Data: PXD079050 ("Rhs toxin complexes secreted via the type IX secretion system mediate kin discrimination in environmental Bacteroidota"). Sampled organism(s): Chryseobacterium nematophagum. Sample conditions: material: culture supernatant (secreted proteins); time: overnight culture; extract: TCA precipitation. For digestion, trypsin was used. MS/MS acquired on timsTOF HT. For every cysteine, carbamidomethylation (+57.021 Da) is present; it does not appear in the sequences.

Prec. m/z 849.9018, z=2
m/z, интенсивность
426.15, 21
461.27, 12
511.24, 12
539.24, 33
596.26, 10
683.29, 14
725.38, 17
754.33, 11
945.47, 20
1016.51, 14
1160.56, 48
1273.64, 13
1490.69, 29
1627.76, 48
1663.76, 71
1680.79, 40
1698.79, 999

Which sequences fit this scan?
AHGCIGSAGYTYSQVK
Reliability: secure

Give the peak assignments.
426.15  b_4
461.27  y_4
511.24  a_5
539.24  b_5
596.26  b_6
683.29  b_7
725.38  y_6
754.33  b_8
945.47  y_8
1016.51  y_9
1160.56  y_11
1273.64  y_12
1490.69  y_14
1627.76  y_15
1698.79  precursor

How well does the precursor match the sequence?
Expected m/z 849.8989; deviation +3.5 ppm.

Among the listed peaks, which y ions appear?
y4, y6, y8, y9, y11, y12, y14 and y15.